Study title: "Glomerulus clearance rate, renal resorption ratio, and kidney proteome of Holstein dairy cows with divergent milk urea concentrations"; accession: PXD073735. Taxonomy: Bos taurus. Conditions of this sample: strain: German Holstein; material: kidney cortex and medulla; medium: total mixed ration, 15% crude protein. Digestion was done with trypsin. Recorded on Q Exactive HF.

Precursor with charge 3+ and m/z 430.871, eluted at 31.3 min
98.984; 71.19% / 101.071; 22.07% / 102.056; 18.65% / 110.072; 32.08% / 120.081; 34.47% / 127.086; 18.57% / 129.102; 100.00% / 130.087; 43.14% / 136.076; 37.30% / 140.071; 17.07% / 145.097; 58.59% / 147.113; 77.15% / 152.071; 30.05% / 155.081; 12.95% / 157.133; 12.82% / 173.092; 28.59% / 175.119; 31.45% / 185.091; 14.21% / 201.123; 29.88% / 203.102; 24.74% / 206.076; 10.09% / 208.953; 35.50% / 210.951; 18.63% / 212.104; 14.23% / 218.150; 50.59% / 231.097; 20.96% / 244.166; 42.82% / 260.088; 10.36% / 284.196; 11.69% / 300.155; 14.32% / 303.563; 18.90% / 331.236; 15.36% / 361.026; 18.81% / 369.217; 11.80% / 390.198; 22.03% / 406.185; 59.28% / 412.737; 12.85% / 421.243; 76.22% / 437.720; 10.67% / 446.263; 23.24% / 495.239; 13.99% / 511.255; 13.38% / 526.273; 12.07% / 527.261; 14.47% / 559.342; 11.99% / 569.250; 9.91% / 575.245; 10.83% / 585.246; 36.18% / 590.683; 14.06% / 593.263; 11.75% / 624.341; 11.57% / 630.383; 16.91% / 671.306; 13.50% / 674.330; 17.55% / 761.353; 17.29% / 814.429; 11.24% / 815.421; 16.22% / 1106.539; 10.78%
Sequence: TAEDLSFHAGDK [high, 99%]
PTMs: none | Formula: C55H83N15O21 | Explained intensity: 34% | Bond coverage: 8 of 11 | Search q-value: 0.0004 | Species: Bos taurus | Observed mass: 1289.591 Da | Order not fixed by the main ion series: T1-A2, A9-D11
Peak assignments: imm(E) = 102.056, imm(H) = 110.072, imm(F) = 120.081, y1-18 = 129.102, y1-17 = 130.087, a2 = 145.097, y1 = 147.113, b2-18 = 155.081, b2 = 173.092, y4 = 390.198, y8^2 = 437.720, y9^2 = 495.239, y5 = 527.261, y6 = 674.330, y7 = 761.353